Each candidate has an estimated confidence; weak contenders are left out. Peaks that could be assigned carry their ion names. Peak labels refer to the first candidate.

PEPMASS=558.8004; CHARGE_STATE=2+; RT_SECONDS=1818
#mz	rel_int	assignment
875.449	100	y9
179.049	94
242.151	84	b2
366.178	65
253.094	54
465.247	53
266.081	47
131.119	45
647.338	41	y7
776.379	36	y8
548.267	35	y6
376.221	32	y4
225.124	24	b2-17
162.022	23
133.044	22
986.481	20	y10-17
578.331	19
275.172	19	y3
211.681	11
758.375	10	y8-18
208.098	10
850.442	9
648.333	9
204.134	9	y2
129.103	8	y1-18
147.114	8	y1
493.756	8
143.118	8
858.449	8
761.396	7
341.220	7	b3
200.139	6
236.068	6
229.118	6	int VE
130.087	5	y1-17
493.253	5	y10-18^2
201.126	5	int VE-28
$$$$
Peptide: LQVEVGDTAGK
P(correct): 99%
Modified residues: none | Formula: C47H81N13O18 | Monoisotopic mass: 1115.5823 Da | Precursor error: +3.6 ppm | Bond coverage: 8 of 10 | Protein: ABC transporter, periplasmic substrate-binding protein (BruAb2_0952, Q576V0) | Protein positions: 252-262 | Species: Brucella abortus | Observed mass: 1115.586 Da

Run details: Sample: Brucella abortus. Sample conditions: strain: 104-M; material: cells. The digestion used trypsin. The peptides were measured on Q Exactive.